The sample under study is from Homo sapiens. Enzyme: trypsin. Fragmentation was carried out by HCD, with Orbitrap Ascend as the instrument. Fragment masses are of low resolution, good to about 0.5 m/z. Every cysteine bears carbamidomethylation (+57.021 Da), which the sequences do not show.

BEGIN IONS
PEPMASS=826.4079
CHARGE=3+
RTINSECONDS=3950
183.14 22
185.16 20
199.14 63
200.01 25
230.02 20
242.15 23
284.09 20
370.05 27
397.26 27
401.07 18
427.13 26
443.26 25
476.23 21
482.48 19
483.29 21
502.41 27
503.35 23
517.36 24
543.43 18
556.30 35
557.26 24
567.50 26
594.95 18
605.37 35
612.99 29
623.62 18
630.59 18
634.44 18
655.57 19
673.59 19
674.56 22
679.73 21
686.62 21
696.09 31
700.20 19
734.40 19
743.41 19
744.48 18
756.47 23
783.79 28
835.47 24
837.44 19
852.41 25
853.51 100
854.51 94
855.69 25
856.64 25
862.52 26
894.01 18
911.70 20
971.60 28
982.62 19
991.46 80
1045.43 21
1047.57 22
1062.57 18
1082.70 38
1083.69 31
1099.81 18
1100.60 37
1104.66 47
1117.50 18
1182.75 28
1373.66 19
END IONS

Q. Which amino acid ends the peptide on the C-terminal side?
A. Arginine, symbol R.

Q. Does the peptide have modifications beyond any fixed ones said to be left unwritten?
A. Yes, the peptide has a heavy SILAC label on R19.

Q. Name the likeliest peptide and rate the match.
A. LQQLFNHTMFILEQEEYQR(+10.01) (confidence 99%)

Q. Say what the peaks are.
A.
| m/z | ion |
|---|---|
| 185.16 | y1 |
| 476.23 | y3 |
| 605.37 | y4 |
| 734.40 | y5 |
| 862.52 | y6 |
| 991.46 | y7 |
| 1104.66 | y8 |
| 1182.75 | y18^2 |
| 242.15 | b2 |
| 483.29 | b4 |
| 982.62 | b8 |
| 1373.66 | b11 |
| 853.51 | a7 |
| 630.59 | b5 or b10^2 |

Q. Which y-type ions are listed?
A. y1, y3, y4, y5, y6, y7, y8 and y18.

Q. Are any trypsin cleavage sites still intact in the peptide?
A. Missed sites: 0.

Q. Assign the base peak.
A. mz=853.51; ion=a7; description=the first 7 residues (LQQLFNH), charge 1+, minus CO